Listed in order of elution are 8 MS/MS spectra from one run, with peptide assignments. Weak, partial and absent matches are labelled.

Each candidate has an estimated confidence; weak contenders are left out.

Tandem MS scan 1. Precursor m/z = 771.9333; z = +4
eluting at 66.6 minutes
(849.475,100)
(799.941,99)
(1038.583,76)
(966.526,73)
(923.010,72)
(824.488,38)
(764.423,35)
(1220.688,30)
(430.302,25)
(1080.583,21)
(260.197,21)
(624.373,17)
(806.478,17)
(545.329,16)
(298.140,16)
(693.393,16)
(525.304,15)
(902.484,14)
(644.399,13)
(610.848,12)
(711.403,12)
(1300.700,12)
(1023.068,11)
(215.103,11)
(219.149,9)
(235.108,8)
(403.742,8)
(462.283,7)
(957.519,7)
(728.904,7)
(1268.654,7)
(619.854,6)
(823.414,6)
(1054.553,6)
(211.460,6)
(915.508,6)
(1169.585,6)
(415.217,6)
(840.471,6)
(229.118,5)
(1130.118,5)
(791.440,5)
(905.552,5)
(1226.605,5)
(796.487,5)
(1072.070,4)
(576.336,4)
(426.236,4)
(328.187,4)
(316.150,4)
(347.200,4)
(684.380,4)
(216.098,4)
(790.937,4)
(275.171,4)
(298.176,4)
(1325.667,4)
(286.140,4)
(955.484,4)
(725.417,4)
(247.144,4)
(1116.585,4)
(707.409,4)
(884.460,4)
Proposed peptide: VPTINVSLVDLSFVAARPTTVEEVN[Deamidated]GILK selected as M+2
Match confidence: probable, 90%
Theoretical neutral mass: 3081.6962 Da
Share of listed intensity explained: 88%
Assigned peaks:
215.103 → int. VD
219.149 → int. FV-CO
229.118 → int. DL
235.108 → int. SF
247.144 → int. FV
260.197 → y2
286.140 → int. N[Deamidated]GI
298.140 → int. DLS-H2O
298.176 → b3
316.150 → int. DLS
328.187 → int. LVD
415.217 → int. SLVD
426.236 → int. PTIN
430.302 → y4
525.304 → b5
545.329 → y5
624.373 → b6
644.399 → y6
693.393 → b7-H2O
711.403 → b7
728.904 → y13^2
764.423 → y14^2
790.937 → y15-H2O^2
791.440 → y22^3
799.941 → y15^2
806.478 → b8-H2O
824.488 → b8
840.471 → y16-H2O^2
849.475 → y16^2
902.484 → y8
905.552 → b9-H2O
923.010 → y17^2
957.519 → y18-H2O^2
966.526 → y18^2
1023.068 → y19^2
1038.583 → b10
1072.070 → y20-NH3^2
1080.583 → y20^2
1130.118 → y21^2
1220.688 → b12-H2O
1300.700 → y12

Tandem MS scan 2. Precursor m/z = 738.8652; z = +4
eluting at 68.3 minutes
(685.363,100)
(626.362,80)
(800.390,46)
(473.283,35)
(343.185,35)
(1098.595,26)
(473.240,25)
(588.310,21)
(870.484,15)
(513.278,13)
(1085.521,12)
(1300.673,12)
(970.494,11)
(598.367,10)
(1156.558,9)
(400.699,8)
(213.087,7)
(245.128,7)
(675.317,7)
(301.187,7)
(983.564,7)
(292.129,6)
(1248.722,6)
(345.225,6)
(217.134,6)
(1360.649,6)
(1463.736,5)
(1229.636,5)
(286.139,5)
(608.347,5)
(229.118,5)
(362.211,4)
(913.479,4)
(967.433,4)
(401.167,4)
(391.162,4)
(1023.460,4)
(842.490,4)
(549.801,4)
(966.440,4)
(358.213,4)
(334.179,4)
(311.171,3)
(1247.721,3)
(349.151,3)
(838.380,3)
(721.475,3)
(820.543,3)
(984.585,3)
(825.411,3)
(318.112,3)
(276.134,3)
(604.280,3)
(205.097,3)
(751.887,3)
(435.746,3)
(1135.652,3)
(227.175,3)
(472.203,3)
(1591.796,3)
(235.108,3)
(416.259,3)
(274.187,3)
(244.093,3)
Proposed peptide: ERNLIPFLDMAYQGFADGIDPDGAAVR selected as M+1
Match confidence: confident, 99%
Theoretical neutral mass: 2950.4283 Da
Share of listed intensity explained: 91%
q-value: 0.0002
Assigned peaks:
205.097 → int. GF
213.087 → int. DP
217.134 → int. PF-CO
227.175 → int. LI
229.118 → int. LD
235.108 → int. AY
244.093 → int. ADG
245.128 → int. PF
274.187 → y2
276.134 → int. GFA
286.139 → int. DGI
292.129 → int. YQ
318.112 → int. DMA
334.179 → y7-H2O^2
343.185 → y7^2
345.225 → y3
349.151 → int. YQG
358.213 → int. IPF
362.211 → b6^2
391.162 → int. GFAD
400.699 → y8^2
401.167 → int. DGID
416.259 → y4
435.746 → b7^2
473.240 → int. PFLD
473.283 → y5
513.278 → b4
549.801 → b9^2
588.310 → y6
598.367 → a5
604.280 → int. PFLDM
608.347 → b5-H2O
626.362 → b5
675.317 → int. PFLDMA
685.363 → y7
800.390 → y8
842.490 → a7
870.484 → b7
913.479 → y9
970.494 → y10
983.564 → b8
1085.521 → y11
1098.595 → b9
1156.558 → y12
1229.636 → b10
1300.673 → b11
1360.649 → y14
1463.736 → b12
1591.796 → b13

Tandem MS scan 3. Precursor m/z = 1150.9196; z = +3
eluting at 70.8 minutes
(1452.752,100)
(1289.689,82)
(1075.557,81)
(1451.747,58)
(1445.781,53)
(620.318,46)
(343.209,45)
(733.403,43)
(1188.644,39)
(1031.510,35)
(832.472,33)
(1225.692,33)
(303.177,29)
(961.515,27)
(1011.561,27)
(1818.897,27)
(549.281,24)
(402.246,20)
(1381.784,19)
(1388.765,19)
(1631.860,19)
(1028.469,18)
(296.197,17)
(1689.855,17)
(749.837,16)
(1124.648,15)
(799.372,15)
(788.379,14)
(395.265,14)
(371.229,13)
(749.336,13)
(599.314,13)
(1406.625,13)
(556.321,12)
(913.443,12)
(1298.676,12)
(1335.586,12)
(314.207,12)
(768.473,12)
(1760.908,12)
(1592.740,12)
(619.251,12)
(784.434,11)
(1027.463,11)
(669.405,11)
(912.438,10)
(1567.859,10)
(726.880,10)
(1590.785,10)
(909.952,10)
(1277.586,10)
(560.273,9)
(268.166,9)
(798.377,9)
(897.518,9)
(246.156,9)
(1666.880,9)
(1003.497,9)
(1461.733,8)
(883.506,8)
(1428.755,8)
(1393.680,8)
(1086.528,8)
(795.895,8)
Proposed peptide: LLSVAGDC[Carbamidomethyl]SKPGIYEVEWGVTLNEVLAM[Oxidation]VGAR selected as M+1
Match confidence: confident, 99%
Theoretical neutral mass: 3448.7371 Da
Share of listed intensity explained: 67%
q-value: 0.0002
Assigned peaks:
246.156 → y2
268.166 → int. PGI
296.197 → b3-H2O
303.177 → y3
314.207 → b3
371.229 → int. LSVA
395.265 → b4-H2O
402.246 → y4
549.281 → y5
556.321 → y6-CH4SO
560.273 → int. PGIYE
620.318 → y6
669.405 → y7-CH4SO
733.403 → y7
768.473 → y8-CH4SO
795.895 → b15^2
798.377 → b8-H2O
832.472 → y8
897.518 → y9-CH4SO
909.952 → b17^2
961.515 → y9
1011.561 → y10-CH4SO
1031.510 → b10
1075.557 → y10
1124.648 → y11-CH4SO
1188.644 → y11
1225.692 → y12-CH4SO
1289.689 → y12
1298.676 → b13
1381.784 → y14-CH4SO
1388.765 → y13
1428.755 → y14-NH3
1445.781 → y14
1461.733 → b14
1567.859 → y15-CH4SO
1590.785 → b15
1631.860 → y15
1689.855 → b16
1760.908 → y16
1818.897 → b17

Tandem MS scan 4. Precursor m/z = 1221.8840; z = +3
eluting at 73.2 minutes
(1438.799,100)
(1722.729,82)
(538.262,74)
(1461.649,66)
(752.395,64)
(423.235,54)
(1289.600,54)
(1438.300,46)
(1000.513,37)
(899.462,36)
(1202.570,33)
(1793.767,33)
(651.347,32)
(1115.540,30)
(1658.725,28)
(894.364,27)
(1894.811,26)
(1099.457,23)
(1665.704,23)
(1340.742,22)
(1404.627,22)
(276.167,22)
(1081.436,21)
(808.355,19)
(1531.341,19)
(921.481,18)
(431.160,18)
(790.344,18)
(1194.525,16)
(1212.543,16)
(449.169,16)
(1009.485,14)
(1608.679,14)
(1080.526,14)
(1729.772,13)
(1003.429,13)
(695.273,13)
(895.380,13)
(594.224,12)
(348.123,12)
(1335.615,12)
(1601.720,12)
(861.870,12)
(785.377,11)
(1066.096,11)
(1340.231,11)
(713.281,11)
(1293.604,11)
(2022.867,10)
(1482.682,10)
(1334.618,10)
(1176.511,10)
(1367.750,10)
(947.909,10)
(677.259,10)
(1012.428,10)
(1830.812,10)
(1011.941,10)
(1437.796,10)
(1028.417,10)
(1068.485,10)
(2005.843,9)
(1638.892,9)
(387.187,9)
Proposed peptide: SEMTYTLSDAIVESIQTAGGM[Oxidation]GDSSDTFTLDFTR selected as M+1
Match confidence: confident, 99%
Theoretical neutral mass: 3661.6288 Da
Share of listed intensity explained: 71%
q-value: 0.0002
Assigned peaks:
276.167 → y2
348.123 → b3
387.187 → int. LSDA
423.235 → y3
431.160 → b4-H2O
449.169 → b4
538.262 → y4
594.224 → b5-H2O
651.347 → y5
695.273 → b6-H2O
713.281 → b6
752.395 → y6
808.355 → b7-H2O
861.870 → y16^2
895.380 → b8-H2O
899.462 → y7
947.909 → y18^2
1000.513 → y8
1003.429 → y19-NH3^2
1011.941 → y19^2
1028.417 → b9
1068.485 → y20^2
1099.457 → b10
1115.540 → y9
1176.511 → y22^2
1194.525 → b11-H2O
1202.570 → y10
1212.543 → b11
1289.600 → y11
1293.604 → b12-H2O
1404.627 → y12
1461.649 → y13
1608.679 → y14
1658.725 → y16-CH4SO
1665.704 → y15
1722.729 → y16
1729.772 → y17-CH4SO
1793.767 → y17
1830.812 → y18-CH4SO
1894.811 → y18
2005.843 → y19-NH3
2022.867 → y19

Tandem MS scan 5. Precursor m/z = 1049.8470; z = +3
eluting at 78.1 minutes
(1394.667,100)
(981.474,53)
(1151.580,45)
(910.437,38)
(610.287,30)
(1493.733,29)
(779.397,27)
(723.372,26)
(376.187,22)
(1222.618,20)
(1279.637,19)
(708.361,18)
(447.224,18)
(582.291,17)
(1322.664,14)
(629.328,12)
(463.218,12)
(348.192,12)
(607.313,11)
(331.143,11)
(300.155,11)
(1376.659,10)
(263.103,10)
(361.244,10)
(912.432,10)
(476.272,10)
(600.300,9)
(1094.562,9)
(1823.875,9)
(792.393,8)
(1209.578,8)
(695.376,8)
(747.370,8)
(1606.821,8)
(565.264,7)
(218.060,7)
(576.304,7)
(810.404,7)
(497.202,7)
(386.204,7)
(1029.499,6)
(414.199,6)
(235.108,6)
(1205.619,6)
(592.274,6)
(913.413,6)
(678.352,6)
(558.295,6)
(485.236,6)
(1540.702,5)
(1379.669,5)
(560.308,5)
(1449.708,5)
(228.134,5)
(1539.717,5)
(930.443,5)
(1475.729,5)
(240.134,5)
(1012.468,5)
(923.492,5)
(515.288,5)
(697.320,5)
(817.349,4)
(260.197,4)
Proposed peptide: FDLAYISLDGNIGC[Carbamidomethyl]LVN[Deamidated]GAGLAMATMDTIK selected as M+2
Match confidence: probable, 90%
Theoretical neutral mass: 3144.5181 Da
Share of listed intensity explained: 83%
Assigned peaks:
218.060 → int. GC[Carbamidomethyl]
228.134 → int. NI
235.108 → a2
260.197 → y2
263.103 → b2
300.155 → int. DLA
331.143 → int. IGC[Carbamidomethyl]
348.192 → a3
361.244 → y3
376.187 → b3
447.224 → b4
463.218 → int. DLAY
476.272 → y4
582.291 → a5
592.274 → b5-H2O
607.313 → y5
610.287 → b5
695.376 → a6
708.361 → y6
723.372 → b6
747.370 → y15^2
779.397 → y7
792.393 → b7-H2O
810.404 → b7
910.437 → y8
912.432 → y18^2
923.492 → b8
981.474 → y9
1094.562 → y10
1151.580 → y11
1209.578 → b11
1222.618 → y12
1279.637 → y13
1322.664 → b12
1376.659 → y14-H2O
1394.667 → y14
1475.729 → y15-H2O
1493.733 → y15
1539.717 → b14
1606.821 → y16
1823.875 → y18

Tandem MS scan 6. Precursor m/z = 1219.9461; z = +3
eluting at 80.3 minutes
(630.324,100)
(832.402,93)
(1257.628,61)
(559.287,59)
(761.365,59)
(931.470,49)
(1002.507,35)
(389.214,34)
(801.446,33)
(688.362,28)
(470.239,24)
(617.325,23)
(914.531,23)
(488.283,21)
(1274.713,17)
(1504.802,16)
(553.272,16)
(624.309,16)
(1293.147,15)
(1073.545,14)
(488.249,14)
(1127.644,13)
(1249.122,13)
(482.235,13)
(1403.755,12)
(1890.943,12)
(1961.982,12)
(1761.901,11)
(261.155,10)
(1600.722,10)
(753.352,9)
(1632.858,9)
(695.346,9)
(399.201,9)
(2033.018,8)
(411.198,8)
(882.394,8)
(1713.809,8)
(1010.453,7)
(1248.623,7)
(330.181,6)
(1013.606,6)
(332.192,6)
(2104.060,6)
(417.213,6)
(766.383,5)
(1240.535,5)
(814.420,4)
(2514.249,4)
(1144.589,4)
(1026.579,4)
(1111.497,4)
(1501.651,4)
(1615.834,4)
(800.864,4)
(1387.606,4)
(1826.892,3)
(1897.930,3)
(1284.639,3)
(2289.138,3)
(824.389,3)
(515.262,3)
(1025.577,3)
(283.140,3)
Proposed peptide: [Delta:H(2)C(2)]-FGVSAAAMAVAAAPGAGGAAAAEEQTEFNVILAEVGANK
Match confidence: probable, 90%
Theoretical neutral mass: 3656.8145 Da
Precursor error: +0.5 ppm
Share of listed intensity explained: 86%
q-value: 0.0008
Assigned peaks:
261.155 → y2
283.140 → int. PGAG
330.181 → b3
332.192 → y3
389.214 → y4
399.201 → b4-H2O
411.198 → int. PGAGGA
417.213 → b4
470.239 → b5-H2O
488.249 → b5
488.283 → y5
559.287 → b6
617.325 → y6
630.324 → b7
688.362 → y7
761.365 → b8
801.446 → y8
832.402 → b9
914.531 → y9
931.470 → b10
1002.507 → b11
1013.606 → y10
1073.545 → b12
1127.644 → y11
1144.589 → b13
1248.623 → y26-H2O^2
1249.122 → y26-NH3^2
1257.628 → y26^2
1274.713 → y12
1284.639 → y27-NH3^2
1293.147 → y27^2
1403.755 → y13
1504.802 → y14
1615.834 → y15-NH3
1632.858 → y15
1761.901 → y16
1890.943 → y17
1961.982 → y18
2033.018 → y19
2104.060 → y20
2289.138 → y23
2514.249 → y26

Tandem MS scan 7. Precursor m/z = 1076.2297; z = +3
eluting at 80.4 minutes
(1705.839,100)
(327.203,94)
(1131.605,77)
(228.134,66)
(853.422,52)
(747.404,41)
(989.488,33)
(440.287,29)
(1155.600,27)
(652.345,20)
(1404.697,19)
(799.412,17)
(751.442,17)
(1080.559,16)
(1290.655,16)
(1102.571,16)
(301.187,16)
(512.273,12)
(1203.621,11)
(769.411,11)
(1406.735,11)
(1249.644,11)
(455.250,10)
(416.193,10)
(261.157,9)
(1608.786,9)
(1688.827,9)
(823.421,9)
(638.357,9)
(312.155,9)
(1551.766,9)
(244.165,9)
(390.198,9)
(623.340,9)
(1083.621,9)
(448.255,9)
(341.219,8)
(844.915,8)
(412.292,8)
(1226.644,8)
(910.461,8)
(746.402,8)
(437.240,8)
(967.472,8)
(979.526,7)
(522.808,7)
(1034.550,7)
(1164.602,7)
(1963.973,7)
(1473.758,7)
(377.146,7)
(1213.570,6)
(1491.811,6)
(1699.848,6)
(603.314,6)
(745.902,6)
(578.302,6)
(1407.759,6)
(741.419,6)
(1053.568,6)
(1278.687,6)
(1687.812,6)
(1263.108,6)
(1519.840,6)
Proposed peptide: GVGPALNDALAGQVQ[Deamidated]VLFDNLPSSLPFIEGGK selected as M+2
Match confidence: unlikely, 30%
Not ruled out: GVGPALNDALAGQVQVLFDNLPSSLPFIEGGK selected as M+3 (unlikely, 30%); GVGPALNDALAGQVQVLFDN[Deamidated]LPSSLPFIEGGK selected as M+2 (unlikely, 25%)
The 1 Da shift has two readings: isotope or deamidation.
Assigned peaks, assuming the first:
261.157 → y3
390.198 → y4
747.404 → y7
979.526 → b11
1034.550 → y10
1131.605 → y11
1164.602 → b13
1473.758 → y14
1963.973 → b20-NH3

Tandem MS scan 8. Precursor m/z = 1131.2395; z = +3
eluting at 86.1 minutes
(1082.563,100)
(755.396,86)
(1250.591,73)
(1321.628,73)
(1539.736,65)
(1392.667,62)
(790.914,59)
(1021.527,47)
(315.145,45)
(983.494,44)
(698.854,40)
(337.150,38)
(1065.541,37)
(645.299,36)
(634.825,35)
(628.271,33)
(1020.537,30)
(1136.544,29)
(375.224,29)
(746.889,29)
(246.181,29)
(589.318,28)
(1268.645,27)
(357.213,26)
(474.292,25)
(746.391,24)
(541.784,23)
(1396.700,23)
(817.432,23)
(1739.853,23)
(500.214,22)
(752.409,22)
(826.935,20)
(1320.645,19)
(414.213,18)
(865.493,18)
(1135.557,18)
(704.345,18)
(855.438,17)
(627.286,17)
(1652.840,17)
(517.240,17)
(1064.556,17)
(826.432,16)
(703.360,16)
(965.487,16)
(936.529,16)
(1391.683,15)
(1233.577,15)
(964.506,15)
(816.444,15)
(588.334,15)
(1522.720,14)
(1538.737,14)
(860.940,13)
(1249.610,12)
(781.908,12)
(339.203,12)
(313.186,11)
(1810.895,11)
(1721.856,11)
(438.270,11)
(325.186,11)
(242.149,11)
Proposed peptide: QPQYQPLQVWQLAASLFAANNGFLDN[Deamidated]VEVK selected as M+2
Match confidence: possible, 60%
Not ruled out: QPQYQPLQVWQLAASLFAANN[Deamidated]GFLDNVEVK selected as M+2 (unlikely, 30%)
Assigned peaks, assuming the first:
242.149 → int. LQ
246.181 → y2
313.186 → int. QLA
315.145 → int. WQ
337.150 → b3-NH3
339.203 → int. QPL
357.213 → y3-H2O
375.224 → y3
414.213 → int. QVW
438.270 → int. PLQV
474.292 → y4
500.214 → b4-NH3
517.240 → b4
589.318 → y5
627.286 → b5-H2O
628.271 → b5-NH3
645.299 → b5
704.345 → y6
752.409 → int. PLQVWQ
817.432 → y7
855.438 → b7
860.940 → y16-H2O^2
964.506 → y8
965.487 → b8-H2O
983.494 → b8
1021.527 → y9
1064.556 → b9-H2O
1065.541 → b9-NH3
1082.563 → b9
1135.557 → y10
1249.610 → y11
1268.645 → b10
1320.645 → y12
1391.683 → y13
1396.700 → b11
1538.737 → y14
1539.736 → y14 M+1
1721.856 → b15-NH3

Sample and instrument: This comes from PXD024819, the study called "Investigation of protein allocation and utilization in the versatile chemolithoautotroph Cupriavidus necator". Species sampled: Cupriavidus necator H16. The sample: strain: H16 (DSM 428); genome: GCA_000009285.2; material: whole cells; setting: chemostat steady state; medium: minimal medium, ammonium limitation (fructose carbon source); dilution rate: 0.25 per hour. Proteins were cut into peptides with trypsin. MS instrument: Q Exactive HF | fragmentation: HCD.